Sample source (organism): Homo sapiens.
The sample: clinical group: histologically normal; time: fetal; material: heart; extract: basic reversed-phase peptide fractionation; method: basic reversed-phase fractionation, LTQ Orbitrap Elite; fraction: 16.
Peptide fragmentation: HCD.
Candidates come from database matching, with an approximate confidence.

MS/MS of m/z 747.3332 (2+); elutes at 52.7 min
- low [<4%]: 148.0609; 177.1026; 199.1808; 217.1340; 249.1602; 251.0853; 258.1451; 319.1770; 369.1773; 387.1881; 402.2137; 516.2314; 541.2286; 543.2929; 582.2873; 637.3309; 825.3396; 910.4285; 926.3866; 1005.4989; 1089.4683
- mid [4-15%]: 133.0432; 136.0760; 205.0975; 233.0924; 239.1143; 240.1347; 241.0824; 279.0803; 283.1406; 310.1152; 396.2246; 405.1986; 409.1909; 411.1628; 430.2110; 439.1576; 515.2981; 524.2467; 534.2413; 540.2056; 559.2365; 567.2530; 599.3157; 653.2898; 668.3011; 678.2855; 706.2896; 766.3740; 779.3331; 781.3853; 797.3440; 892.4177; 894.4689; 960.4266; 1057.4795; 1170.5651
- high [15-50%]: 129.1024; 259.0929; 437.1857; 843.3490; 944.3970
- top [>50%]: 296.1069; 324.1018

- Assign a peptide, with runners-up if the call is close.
  C(cam)YIITHGDEKEE
Probability correct: 99%

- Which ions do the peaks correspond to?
  296.1069: a2, 324.1018: b2, 437.1857: b3, 944.3970: y8, 843.3490: y7, 259.0929: y2-H2O, 1057.4795: y9, 706.2896: y6, 1170.5651: y10, 409.1909: a3, 240.1347: int(EK-H2O), 133.0432: a1, 411.1628: int(THGD), 439.1576: int(HGDE), 405.1986: y3, 239.1143: int(TH), 310.1152: int(HGD), 960.4266: b8, 136.0760: Imm-Y, 534.2413: y4, 926.3866: y8-H2O, 1089.4683: b9, 148.0609: y1, 387.1881: y3-H2O, 825.3396: y7-H2O, 516.2314: y4-H2O, 258.1451: int(EK)